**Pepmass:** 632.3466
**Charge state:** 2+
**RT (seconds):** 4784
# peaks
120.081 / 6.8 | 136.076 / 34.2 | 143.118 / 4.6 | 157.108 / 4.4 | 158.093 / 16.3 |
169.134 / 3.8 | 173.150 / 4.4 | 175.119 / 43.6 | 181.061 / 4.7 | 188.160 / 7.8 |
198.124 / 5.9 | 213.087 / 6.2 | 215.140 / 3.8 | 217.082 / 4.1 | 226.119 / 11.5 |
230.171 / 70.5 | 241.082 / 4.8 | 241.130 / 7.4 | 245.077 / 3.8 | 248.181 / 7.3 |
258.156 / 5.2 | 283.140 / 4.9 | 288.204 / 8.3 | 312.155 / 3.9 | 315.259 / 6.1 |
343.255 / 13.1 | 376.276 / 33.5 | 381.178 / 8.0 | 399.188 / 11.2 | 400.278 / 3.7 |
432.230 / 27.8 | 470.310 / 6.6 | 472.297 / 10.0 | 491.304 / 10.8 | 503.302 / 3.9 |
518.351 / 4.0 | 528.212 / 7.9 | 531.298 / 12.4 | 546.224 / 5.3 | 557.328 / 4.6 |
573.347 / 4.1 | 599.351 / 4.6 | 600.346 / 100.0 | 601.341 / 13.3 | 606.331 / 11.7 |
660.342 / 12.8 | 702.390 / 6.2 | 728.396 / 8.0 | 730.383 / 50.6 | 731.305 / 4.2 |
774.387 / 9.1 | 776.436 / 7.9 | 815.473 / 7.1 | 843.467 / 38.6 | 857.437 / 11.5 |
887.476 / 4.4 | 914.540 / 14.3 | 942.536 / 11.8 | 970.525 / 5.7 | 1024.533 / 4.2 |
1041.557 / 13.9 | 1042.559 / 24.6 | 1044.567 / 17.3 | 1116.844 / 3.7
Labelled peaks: 175.12 y1; 343.26 b1; 472.30 b2; 601.34 b3; 730.38 b4; 843.47 b5; 942.54 b6; 157.11 y1-H2O; 158.09 y1-NH3; 258.16 y2-CH4SO; 470.31 y4-CH4SO; 599.35 y5-CH4SO; 728.40 y6-CH4SO; 774.39 y6-H2O; 857.44 y7-CH4SO; 315.26 a1; 573.35 a3; 702.39 a4; 815.47 a5; 914.54 a6; 600.35 precursor-CH4SO++; 230.17 tag ion
Sequence: [TMT6plex]-LEEELVM[Oxidation]R
Confidence in the match: 0.99
Other candidates: none close
Monoisotopic mass: 1262.6743 Da; Explained intensity: 54%; Bonds covered: 7 of 7; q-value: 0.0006; From protein: Mitogen-activated protein kinase kinase kinase 12 (Map3k12, Q60700); Neutral mass: 1262.679 Da

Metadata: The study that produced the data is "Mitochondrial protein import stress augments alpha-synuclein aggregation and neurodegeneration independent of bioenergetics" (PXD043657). Source species: Mus musculus. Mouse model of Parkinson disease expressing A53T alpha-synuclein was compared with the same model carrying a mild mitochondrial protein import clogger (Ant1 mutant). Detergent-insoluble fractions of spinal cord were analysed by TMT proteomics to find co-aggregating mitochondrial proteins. Experimental condition: material: spinal cord, Triton X-100 insoluble fraction; extract: 0.5% Triton X-100 insoluble fraction. Proteolysis: trypsin. For these measurements the instrument was Orbitrap Fusion Lumos.